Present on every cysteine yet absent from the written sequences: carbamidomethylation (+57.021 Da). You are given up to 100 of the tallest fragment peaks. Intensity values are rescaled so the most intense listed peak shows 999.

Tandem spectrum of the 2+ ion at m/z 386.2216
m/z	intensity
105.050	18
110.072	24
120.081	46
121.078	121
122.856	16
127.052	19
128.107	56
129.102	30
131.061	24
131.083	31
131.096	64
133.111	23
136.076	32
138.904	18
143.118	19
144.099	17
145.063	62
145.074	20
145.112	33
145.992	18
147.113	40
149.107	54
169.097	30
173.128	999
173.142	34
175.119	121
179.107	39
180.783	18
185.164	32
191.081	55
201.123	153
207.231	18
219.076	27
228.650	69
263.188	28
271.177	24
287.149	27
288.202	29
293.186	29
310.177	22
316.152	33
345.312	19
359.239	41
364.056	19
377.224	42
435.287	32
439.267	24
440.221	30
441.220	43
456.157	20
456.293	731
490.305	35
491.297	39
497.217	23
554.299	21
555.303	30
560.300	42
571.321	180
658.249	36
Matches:
* SIDAPIR [65%]
* SIDPAIR [10%]
The peaks leave doubt about the order of one residue pair.
Precursor neutral mass: 770.429 Da
Fragment matches for the leading candidate:
mz,ion
175.119,y1
288.202,y2
456.293,y4
228.650,y4^2+
571.321,y5
201.123,b2
316.152,b3
271.177,y2-NH3
439.267,y4-NH3
554.299,y5-NH3
173.128,a2
169.097,AP internal

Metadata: The sample was sourced from Physcomitrium patens. The study asks how loss of the plastid/mitochondrial glutathione reductase GR1 affects the moss proteome and redox balance. Wild-type background (redox sensor line) and gr1 knockout protonema were metabolically labelled with 15N and mixed, under low light or after 1 h of high light, with one label swap per light condition. Proteins were digested with trypsin. Measured on Q Exactive (HCD).